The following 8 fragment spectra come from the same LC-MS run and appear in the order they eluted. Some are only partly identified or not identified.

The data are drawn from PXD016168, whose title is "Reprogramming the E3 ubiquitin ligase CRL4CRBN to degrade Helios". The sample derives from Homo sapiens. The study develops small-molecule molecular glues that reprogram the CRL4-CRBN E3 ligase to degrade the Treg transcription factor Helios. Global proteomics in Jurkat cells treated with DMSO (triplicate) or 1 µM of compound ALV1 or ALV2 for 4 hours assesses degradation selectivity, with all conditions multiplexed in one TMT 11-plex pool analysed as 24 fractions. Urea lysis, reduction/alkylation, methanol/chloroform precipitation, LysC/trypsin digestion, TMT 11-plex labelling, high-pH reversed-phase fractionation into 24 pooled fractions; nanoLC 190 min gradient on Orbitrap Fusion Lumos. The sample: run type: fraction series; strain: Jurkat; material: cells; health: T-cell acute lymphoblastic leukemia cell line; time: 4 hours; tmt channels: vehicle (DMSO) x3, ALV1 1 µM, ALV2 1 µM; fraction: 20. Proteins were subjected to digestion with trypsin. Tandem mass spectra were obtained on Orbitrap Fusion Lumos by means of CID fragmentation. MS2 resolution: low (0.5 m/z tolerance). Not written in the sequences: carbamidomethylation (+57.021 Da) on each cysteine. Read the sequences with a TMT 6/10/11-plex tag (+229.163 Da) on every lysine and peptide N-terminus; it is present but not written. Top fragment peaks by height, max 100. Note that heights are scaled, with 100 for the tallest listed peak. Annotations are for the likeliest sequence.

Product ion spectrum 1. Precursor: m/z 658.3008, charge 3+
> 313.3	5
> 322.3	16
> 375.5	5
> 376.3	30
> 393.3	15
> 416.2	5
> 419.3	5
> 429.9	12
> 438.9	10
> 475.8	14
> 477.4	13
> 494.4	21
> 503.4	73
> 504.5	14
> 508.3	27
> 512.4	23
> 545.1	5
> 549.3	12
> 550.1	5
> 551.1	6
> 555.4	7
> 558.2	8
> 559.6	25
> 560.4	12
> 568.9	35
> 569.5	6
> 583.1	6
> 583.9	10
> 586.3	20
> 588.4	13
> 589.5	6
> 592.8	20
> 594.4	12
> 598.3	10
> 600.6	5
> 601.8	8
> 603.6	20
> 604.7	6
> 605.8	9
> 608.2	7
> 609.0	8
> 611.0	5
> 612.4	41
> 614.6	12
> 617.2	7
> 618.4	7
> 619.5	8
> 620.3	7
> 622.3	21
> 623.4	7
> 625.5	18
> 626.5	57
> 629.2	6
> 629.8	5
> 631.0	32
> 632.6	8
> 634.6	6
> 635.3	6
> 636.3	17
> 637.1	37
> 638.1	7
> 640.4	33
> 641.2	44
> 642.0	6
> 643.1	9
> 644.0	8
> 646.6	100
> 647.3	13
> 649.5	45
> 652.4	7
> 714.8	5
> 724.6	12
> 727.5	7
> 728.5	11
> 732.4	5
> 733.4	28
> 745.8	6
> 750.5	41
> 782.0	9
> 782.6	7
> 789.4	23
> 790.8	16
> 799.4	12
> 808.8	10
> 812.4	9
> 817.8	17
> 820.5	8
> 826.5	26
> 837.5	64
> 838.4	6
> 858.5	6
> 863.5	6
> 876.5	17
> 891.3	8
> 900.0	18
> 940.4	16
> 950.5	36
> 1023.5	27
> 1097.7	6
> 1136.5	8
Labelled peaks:
y2: 322.3
y3: 393.3
y4: 508.3
y5: 636.3
y6: 750.5
y7: 837.5
y7^2: 419.3
y8: 950.5
y8^2: 475.8
y9: 1097.7
y9^2: 549.3
y10^2: 592.8
b2: 416.2
b6: 789.4
b7: 876.5
b8: 1023.5
b8^2: 512.4
b9: 1136.5
b9^2: 568.9
b10^2: 612.4
b14^2: 826.5
b15^2: 900.0
y6-H2O: 732.4
b7-H2O: 858.5
b13-H2O^2: 782.0
b3 or b8-H2O^2: 503.4
b12^2 or y6-NH3: 733.4
y7 isotope: 838.4
Peptide: ADSN(deam)GNSM(ox)LSNQDAFR
ID confidence: 0.55
Alternatives: ADSNGN(deam)SM(ox)LSNQDAFR 0.40
The peaks do not settle the modification site.

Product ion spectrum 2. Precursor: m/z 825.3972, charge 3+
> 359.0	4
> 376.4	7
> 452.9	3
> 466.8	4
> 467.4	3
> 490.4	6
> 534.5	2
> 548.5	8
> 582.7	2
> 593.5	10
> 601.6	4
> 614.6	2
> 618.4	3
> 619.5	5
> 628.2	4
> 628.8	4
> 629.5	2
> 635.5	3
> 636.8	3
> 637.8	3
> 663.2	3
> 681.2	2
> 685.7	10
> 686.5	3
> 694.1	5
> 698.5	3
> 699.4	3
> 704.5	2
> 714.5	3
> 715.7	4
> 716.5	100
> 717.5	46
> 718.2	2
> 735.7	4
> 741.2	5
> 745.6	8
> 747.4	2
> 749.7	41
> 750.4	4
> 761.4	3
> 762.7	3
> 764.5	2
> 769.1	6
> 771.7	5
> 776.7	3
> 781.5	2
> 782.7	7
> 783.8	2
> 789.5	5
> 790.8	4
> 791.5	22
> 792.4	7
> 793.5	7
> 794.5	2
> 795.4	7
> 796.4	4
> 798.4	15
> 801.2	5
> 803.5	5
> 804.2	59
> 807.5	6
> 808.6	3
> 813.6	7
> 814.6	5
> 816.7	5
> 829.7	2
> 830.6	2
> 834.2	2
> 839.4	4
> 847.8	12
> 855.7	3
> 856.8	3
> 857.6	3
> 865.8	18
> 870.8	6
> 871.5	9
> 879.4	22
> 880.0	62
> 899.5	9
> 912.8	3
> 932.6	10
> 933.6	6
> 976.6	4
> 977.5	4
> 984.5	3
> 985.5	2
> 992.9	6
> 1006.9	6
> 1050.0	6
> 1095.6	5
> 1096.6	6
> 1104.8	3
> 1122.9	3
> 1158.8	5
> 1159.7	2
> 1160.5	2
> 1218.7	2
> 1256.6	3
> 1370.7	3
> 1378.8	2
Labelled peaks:
y1: 376.4
y2: 490.4
y4: 716.5
y6: 976.6
y8: 1218.7
y9: 1378.8
b3: 635.5
b4: 795.4
b5: 932.6
b6: 1095.6
b8^2: 685.7
b9^2: 749.7
b11^2: 879.4
y4-H2O: 698.5
y4 isotope: 717.5
b4 isotope: 796.4
b5 isotope: 933.6
Peptide: EIYCHYCNQM(ox)IPENK via the M+1 peak
ID confidence: 0.95
Alternatives: EIYCHYCN(deam)QM(ox)IPENK 0.05
Either deamidation, or the instrument picked a heavier isotope.
Modifications: oxidation on M10
Chemical formula: C101[13C]8H167N25[15N]2O32S3
Theoretical neutral mass: 2472.1642 Da
Backbone bonds with an ion: 10 of 14

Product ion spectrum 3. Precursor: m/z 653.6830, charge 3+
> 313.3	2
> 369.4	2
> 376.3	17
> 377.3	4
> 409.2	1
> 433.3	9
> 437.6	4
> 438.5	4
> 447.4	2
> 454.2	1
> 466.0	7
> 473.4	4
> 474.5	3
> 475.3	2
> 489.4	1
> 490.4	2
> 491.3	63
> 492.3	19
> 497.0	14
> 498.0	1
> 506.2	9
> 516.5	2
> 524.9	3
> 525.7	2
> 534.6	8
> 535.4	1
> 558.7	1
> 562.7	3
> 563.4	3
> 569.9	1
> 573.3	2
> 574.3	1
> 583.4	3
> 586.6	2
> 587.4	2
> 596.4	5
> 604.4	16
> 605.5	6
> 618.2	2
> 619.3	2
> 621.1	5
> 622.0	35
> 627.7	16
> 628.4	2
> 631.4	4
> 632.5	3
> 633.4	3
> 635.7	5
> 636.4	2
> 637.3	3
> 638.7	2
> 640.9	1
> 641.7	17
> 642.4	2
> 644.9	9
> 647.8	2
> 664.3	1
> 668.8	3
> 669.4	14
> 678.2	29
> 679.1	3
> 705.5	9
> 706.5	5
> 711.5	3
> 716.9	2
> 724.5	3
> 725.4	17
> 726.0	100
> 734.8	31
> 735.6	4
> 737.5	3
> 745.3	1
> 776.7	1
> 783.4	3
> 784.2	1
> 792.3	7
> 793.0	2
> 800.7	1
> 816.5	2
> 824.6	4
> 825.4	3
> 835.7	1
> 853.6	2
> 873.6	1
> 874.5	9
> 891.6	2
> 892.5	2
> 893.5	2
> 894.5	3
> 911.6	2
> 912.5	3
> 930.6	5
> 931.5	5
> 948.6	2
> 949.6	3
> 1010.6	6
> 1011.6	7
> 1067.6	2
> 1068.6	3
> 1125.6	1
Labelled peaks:
y1: 376.3
y2: 491.3
y3: 604.4
y4: 705.5
y7: 948.6
b4: 737.5
b5: 824.6
b7: 1010.6
b8: 1067.6
b10^2: 627.7
b11^2: 678.2
b12^2: 734.8
y3-NH3: 587.4
y6-NH3: 874.5
b6-H2O: 893.5
b7-H2O^2: 497.0
b12-H2O^2: 725.4
b7^2 or b2: 506.2
y1 isotope: 377.3
y2 isotope: 492.3
y3 isotope: 605.5
Peptide: YLCASSVGGETLDK via the M+1 peak
ID confidence: 0.99
Modifications: only the fixed ones
Chemical formula: C79[13C]8H142N18[15N]2O28S
Theoretical neutral mass: 1957.0232 Da
Backbone bonds with an ion: 8 of 13

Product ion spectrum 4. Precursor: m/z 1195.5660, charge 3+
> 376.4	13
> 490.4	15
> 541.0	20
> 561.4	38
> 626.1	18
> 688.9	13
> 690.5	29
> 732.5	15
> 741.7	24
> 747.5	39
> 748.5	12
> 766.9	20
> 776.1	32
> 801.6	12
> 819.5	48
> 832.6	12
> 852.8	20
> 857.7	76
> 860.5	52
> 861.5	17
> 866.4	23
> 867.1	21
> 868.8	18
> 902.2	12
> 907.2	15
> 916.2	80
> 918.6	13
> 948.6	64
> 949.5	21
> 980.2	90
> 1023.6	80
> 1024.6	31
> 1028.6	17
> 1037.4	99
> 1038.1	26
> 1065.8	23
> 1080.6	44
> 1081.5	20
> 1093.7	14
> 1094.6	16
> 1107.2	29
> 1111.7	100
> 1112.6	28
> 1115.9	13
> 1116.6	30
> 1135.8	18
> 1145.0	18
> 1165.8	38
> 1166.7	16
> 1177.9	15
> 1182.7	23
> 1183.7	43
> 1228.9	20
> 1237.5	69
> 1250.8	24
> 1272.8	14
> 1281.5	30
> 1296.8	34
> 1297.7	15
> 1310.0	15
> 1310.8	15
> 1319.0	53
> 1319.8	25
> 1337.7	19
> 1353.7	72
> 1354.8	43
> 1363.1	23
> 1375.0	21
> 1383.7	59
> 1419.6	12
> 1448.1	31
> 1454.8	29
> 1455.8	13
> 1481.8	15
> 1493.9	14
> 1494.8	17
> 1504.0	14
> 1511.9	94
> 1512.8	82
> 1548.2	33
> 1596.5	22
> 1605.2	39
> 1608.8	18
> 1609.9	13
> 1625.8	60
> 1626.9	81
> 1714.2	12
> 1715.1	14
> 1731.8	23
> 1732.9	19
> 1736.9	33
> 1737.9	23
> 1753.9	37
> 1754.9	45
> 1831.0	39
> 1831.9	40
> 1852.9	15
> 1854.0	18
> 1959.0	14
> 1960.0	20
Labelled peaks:
y1: 376.4
y2: 490.4
y3: 561.4
y4: 690.5
y5: 819.5
y6: 948.6
y7: 1111.7
y8: 1182.7
y9: 1296.8
y10: 1353.7
y11: 1454.8
y12: 1511.9
y13: 1626.9
y14: 1754.9
y15: 1854.0
y23^2: 1281.5
b4: 747.5
b5: 860.5
b6: 1023.6
b7: 1080.6
b7^2: 541.0
b9: 1250.8
b9^2: 626.1
b10: 1337.7
b12: 1481.8
b12^2: 741.7
b14: 1731.8
b14^2: 866.4
b15: 1831.0
b15^2: 916.2
b16: 1959.0
b16^2: 980.2
b17^2: 1037.4
b19^2: 1116.6
b20^2: 1145.0
b22^2: 1237.5
b23^2: 1319.0
b24^2: 1383.7
b25^2: 1448.1
b27^2: 1548.2
b28^2: 1605.2
y5-H2O: 801.6
y7-H2O: 1093.7
y12-H2O: 1493.9
y13-H2O: 1608.8
y15-H2O^2: 918.6
y23-H2O^2: 1272.8
b14-H2O^2: 857.7
b15-H2O^2: 907.2
b17-H2O^2: 1028.6
b22-H2O^2: 1228.9
b4 isotope: 748.5
b5 isotope: 861.5
y6 isotope: 949.5
b6 isotope: 1024.6
b7 isotope: 1081.5
y7 isotope: 1112.6
y9 isotope: 1297.7
y10 isotope: 1354.8
y11 isotope: 1455.8
y13-H2O isotope: 1609.9
b14 isotope: 1732.9
b15 isotope: 1831.9
b16 isotope: 1960.0
Peptide: YCGHLYGLGSGSSYVQN(deam)GTGNAYEEEANK
ID confidence: 0.85
Modifications: deamidation on N17
Chemical formula: C149[13C]8H232N38[15N]2O54S
Theoretical neutral mass: 3583.6567 Da
Mass error: +5.4 ppm
Backbone bonds with an ion: 22 of 28

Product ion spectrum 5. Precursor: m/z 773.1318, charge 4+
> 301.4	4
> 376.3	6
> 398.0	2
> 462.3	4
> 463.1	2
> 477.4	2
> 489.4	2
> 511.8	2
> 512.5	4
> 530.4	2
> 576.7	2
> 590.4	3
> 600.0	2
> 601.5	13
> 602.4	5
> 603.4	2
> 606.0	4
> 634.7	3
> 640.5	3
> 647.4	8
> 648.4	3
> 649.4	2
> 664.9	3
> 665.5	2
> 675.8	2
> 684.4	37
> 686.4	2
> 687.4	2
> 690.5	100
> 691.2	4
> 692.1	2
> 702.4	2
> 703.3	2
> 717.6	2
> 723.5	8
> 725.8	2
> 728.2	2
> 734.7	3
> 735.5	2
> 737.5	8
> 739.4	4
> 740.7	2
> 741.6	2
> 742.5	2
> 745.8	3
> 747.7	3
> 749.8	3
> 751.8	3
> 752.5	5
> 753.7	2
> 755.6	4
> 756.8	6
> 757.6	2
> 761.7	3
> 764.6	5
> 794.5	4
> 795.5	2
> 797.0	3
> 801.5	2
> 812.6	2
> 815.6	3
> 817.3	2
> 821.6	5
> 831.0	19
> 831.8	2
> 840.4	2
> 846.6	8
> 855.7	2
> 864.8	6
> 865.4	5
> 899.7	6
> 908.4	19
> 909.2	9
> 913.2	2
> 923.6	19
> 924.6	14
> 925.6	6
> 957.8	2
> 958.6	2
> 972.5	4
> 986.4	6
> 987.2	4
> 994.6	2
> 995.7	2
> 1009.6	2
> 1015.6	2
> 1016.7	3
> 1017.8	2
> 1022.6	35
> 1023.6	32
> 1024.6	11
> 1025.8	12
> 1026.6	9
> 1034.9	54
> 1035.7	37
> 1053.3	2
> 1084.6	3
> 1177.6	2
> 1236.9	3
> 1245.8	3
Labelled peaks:
y1: 376.3
y3: 601.5
y4: 702.4
y14^2: 908.4
y17^2: 1034.9
y17^3: 690.5
b3: 590.4
b4: 647.4
b5: 794.5
b6: 923.6
b7: 1022.6
y17-H2O^2: 1025.8
y4-H2O or y17-H2O^3: 684.4
y3 isotope: 602.4
b4 isotope: 648.4
b5 isotope: 795.5
b6 isotope: 924.6
Peptide: QTMGFEVPGVSSEEN(deam)GHSFHTPQK
ID confidence: 0.65

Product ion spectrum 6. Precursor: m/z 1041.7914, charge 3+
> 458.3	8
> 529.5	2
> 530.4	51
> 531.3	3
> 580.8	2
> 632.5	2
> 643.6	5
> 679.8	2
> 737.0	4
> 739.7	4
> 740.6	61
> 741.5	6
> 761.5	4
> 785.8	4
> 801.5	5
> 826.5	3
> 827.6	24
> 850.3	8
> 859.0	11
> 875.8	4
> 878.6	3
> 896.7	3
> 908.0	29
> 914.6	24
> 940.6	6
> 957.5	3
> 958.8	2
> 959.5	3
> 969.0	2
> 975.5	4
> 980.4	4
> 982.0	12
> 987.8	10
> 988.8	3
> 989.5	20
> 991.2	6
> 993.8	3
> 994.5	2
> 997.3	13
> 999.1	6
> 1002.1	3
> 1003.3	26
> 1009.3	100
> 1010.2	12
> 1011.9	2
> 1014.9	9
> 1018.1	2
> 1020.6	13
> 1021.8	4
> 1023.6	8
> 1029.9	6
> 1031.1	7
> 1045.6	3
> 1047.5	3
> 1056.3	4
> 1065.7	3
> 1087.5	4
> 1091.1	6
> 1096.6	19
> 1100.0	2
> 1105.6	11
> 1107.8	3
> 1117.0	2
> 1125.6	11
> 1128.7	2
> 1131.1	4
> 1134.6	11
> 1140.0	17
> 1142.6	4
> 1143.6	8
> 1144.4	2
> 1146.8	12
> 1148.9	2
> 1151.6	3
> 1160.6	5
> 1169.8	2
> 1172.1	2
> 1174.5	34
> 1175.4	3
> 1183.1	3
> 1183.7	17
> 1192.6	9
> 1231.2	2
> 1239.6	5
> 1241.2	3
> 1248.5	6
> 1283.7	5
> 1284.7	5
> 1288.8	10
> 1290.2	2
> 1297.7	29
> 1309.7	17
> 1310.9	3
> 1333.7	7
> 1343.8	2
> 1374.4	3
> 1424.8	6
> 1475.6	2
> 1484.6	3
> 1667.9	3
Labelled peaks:
y3: 530.4
y4: 643.6
y5: 740.6
y6: 827.6
y7: 914.6
y8: 1045.6
y9: 1146.8
y10: 1309.7
y11: 1424.8
y13: 1667.9
y20^2: 1290.2
y21^2: 1333.7
b2: 458.3
b4: 632.5
b5: 761.5
b7: 1023.6
b8: 1160.6
b8^2: 580.8
b12^2: 850.3
b13^2: 908.0
b14^2: 989.5
b16^2: 1105.6
b18^2: 1192.6
b20^2: 1297.7
y9-H2O: 1128.7
y16-H3PO4^2: 1002.1
b8-H2O: 1142.6
b10-H3PO4^2: 679.8
b11-H3PO4^2: 737.0
b12-H3PO4^2: 801.5
b13-H3PO4^2: 859.0
b14-H3PO4^2: 940.6
b16-H2O^2: 1096.6
b17-H2O^2: 1140.0
b18-H2O^2: 1183.7
b20-H3PO4^2: 1248.5
b20-H2O^2: 1288.8
b18-H3PO4^2 or b8-NH3: 1143.6
precursor-H3PO4^3: 1009.3
y3 isotope: 531.3
y5 isotope: 741.5
y10 isotope: 1310.9
Peptide: LDSSEM(ox)DHS(ph)ENEDYTMSSPLPGK
ID confidence: 0.95
Modifications: oxidation on M6 and phosphorylation on S9
Chemical formula: C121[13C]8H202N29[15N]2O52PS2
Theoretical neutral mass: 3122.3503 Da
Mass error: +0.7 ppm
Backbone bonds with an ion: 16 of 22

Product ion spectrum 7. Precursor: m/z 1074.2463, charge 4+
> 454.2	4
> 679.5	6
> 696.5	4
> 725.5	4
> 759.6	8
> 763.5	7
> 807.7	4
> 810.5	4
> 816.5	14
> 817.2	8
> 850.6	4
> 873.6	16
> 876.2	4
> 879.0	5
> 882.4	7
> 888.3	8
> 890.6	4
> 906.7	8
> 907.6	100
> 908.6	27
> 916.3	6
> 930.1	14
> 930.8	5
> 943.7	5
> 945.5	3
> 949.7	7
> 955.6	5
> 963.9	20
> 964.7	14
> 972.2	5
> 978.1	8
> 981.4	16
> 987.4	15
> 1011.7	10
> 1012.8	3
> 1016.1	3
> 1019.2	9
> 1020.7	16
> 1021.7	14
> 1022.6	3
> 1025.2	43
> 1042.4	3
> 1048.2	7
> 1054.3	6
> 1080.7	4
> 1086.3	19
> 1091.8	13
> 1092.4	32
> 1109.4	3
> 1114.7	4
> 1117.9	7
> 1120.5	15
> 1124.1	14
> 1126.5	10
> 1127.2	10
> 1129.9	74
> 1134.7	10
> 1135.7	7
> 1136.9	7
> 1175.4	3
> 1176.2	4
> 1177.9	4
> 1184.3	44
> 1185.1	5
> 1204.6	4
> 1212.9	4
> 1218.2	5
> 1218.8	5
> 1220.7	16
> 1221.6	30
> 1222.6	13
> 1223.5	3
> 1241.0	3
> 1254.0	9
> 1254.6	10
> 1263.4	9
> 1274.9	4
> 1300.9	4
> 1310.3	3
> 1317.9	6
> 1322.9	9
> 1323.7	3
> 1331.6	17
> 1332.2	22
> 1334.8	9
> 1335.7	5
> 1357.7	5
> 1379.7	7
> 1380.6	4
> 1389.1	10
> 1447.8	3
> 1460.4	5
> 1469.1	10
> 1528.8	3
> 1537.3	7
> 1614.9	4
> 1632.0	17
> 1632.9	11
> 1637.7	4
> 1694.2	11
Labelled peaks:
y3: 696.5
y4: 810.5
y5: 907.6
y6: 1020.7
y7: 1134.7
y8: 1221.6
y9: 1334.8
y10: 1447.8
y12: 1632.0
y12^2: 816.5
y19^2: 1218.2
y20^2: 1274.9
y23^2: 1469.1
b4: 763.5
b5: 850.6
b7: 1091.8
b8: 1220.7
b9: 1357.7
b11^2: 817.2
b16^2: 1127.2
b17^2: 1184.3
b24^2: 1537.3
b26^3: 1092.4
b27^2: 1694.2
b27^3: 1129.9
b30^3: 1254.0
b19-H2O^2: 1254.6
y5 isotope: 908.6
y7 isotope: 1135.7
y8 isotope: 1222.6
y9 isotope: 1335.7
Peptide: MCLESLQEHCN(deam)NLYDDDGTHPSLISNLPNCCK
ID confidence: 0.35
Alternatives: MCLESLQEHCNNLYDDDGTHPSLISN(deam)LPNCCK 0.35; MCLESLQEHCNNLYDDDGTHPSLISNLPNCCK via the M+1 peak 0.15
Either deamidation, or the instrument picked a heavier isotope.

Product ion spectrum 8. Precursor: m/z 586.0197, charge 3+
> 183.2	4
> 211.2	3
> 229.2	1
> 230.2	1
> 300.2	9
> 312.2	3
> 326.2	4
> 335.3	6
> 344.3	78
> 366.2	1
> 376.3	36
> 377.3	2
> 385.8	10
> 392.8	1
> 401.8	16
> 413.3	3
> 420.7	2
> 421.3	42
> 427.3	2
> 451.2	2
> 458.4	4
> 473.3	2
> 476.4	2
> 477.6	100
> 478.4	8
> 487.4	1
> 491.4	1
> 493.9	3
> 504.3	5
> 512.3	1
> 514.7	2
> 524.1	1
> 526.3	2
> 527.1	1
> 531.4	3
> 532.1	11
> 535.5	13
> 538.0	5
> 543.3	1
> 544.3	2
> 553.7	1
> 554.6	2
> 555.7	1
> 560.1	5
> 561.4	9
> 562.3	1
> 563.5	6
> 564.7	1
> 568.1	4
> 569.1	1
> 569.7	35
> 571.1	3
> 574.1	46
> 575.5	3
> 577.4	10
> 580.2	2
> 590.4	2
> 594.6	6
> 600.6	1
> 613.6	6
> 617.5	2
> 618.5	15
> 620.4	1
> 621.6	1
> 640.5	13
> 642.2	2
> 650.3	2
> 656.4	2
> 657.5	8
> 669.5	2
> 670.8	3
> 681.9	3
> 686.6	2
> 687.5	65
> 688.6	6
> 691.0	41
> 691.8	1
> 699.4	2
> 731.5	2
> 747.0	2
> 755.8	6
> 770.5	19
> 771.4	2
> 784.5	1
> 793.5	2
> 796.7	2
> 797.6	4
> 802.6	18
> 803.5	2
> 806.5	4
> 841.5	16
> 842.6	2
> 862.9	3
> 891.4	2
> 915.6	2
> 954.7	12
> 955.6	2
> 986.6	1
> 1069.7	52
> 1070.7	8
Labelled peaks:
y1: 376.3
y4: 687.5
y4^2: 344.3
y5: 802.6
y5^2: 401.8
y6^2: 458.4
y7^2: 493.9
b3: 544.3
b4: 657.5
b5: 770.5
b5^2: 385.8
b6: 841.5
b6^2: 421.3
b7: 954.7
b8: 1069.7
b8^2: 535.5
b10^2: 640.5
b11^2: 691.0
b11-H2O^2: 681.9
b7^2 or y2: 477.6
y1 isotope: 377.3
y4 isotope: 688.6
b5 isotope: 771.4
y5 isotope: 803.5
b6 isotope: 842.6
b7 isotope: 955.6
b8 isotope: 1070.7
Peptide: PGCIIALDPITK
ID confidence: 0.99
Modifications: only the fixed ones
Chemical formula: C74[13C]8H140N16[15N]2O21S
Theoretical neutral mass: 1755.0370 Da
Mass error: +0.1 ppm
Backbone bonds with an ion: 8 of 11